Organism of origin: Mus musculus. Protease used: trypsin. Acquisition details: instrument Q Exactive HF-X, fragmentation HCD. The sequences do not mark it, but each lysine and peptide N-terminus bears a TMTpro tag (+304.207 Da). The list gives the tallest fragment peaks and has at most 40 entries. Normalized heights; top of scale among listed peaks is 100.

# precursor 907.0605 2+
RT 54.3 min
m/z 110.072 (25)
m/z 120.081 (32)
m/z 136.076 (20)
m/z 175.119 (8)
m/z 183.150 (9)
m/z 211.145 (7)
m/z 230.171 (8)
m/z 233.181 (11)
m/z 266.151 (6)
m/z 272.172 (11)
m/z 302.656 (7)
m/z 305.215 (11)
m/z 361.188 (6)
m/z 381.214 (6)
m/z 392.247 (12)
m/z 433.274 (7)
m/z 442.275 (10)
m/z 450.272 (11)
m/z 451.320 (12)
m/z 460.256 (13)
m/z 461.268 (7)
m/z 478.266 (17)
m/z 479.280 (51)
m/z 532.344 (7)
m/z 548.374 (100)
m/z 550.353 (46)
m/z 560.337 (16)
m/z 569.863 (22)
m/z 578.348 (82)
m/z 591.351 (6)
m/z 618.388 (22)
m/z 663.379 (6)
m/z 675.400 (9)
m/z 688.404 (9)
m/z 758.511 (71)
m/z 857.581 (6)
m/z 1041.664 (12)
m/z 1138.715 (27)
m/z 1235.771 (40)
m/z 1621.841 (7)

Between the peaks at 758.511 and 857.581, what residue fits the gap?
The interval measures 99.070 and matches valine (V), residue mass 99.068.

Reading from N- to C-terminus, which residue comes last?
Lysine, symbol K.

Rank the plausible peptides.
SSVPPPSVPLPK - 99%

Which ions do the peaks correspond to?
- internal-PL-CO, 183.15
- internal-PL, 211.15
- cleaved tag, 305.22
- internal-SVPP, 381.21
- b1, 392.25
- y1, 451.32
- b2-H2O, 461.27
- internal-PPPSV, 478.27
- b2, 479.28
- y2, 548.37
- a3, 550.35
- b3-H2O, 560.34
- y8 2+, 569.86
- b3, 578.35
- internal-PPSVPL, 591.35
- y9 2+, 618.39
- b4, 675.40
- y4, 758.51
- y5, 857.58
- y7, 1041.66
- y8, 1138.72
- y9, 1235.77

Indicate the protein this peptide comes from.
Nucleolar and coiled-body phosphoprotein 1 (Nolc1, E9Q5C9), residues 299 to 310.

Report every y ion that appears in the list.
y1, y2, y4, y5, y7, y8 and y9.

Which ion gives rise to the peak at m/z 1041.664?
m/z 1041.664 = y7; the last 7 residues (PSVPLPK), charge 1+.